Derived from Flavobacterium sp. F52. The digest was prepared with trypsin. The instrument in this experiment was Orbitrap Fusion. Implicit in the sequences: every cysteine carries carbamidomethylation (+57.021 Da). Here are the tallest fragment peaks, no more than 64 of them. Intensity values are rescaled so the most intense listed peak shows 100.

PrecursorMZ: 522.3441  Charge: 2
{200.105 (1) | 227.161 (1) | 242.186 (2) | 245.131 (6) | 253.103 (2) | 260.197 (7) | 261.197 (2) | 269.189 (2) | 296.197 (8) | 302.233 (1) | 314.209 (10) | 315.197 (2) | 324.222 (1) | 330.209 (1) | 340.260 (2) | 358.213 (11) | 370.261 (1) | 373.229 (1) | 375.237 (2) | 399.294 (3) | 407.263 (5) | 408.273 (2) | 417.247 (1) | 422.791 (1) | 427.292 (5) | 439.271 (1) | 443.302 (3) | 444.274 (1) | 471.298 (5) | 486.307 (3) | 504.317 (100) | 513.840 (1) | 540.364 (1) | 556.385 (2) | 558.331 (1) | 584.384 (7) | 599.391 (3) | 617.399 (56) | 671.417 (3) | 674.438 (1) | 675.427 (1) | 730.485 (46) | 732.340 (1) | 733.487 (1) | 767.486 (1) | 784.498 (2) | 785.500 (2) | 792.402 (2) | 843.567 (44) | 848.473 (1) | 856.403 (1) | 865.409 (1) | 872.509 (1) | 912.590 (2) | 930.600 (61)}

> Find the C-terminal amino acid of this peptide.
K, lysine.

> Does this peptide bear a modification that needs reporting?
Negative.

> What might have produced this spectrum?
#1 ISLLLPFLK | 99%

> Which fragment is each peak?
- 242.186: y2-18
- 260.197: y2
- 296.197: b3-18
- 314.209: b3
- 340.260: int LLL
- 358.213: int LPF
- 399.294: a4
- 407.263: y3
- 427.292: b4
- 471.298: int LLPF
- 486.307: y4-18
- 504.317: y4
- 513.840: parent-17^2+
- 617.399: y5
- 730.485: y6
- 784.498: b7
- 843.567: y7
- 912.590: y8-18
- 930.600: y8

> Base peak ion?
m/z 504.317: y4, the last 4 residues (PFLK), charge 1+.

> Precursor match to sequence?
The computed m/z is 522.3468; the error is therefore -5.2 ppm.

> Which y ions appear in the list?
y2, y3, y4, y5, y6, y7 and y8.